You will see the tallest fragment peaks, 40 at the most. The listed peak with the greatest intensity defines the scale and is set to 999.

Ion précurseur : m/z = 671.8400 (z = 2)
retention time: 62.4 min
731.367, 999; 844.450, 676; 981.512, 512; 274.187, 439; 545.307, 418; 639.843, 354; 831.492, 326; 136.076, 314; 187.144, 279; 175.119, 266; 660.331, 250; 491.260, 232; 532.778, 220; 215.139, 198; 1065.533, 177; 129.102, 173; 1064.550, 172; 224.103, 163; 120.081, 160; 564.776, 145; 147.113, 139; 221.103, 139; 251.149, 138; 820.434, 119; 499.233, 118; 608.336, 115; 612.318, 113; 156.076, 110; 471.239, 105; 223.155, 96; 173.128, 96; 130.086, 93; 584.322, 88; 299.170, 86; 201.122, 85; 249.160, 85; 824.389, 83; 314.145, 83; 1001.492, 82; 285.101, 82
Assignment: TLM(ox)HLADAAEVR
Conf.: 0.99
Close rivals: nothing close
Molecular formula: C56H95N17O19S
Calculated mass: 1341.6711 Da
Precursor error: -4.2 ppm
Order not shown by the fragments: T1-L2, A8-E10
Interpreted peaks: y1 = 175.119 | a2 = 187.144 | b2 = 215.139 | internal-HL-CO = 223.155 | internal-HL = 251.149 | y2 = 274.187 | internal-M(ox)H = 285.101 | a4 = 471.239 | y9²⁺ = 491.260 | b4 = 499.233 | y10-CH4SO²⁺ = 532.778 | y5 = 545.307 | y10²⁺ = 564.776 | a5 = 584.322 | b5 = 612.318 | prec-CH4SO²⁺ = 639.843 | y6 = 660.331 | y7 = 731.367 | y8 = 844.450 | y9 = 981.512 | y10-CH4SO = 1064.550

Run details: Sample from Homo sapiens. Sample details: run type: fraction series; strain: HEK293; material: cells; dose: 250 µg peptide; fraction: 04. Enzyme used for proteolysis: trypsin. Peptides were fragmented with HCD.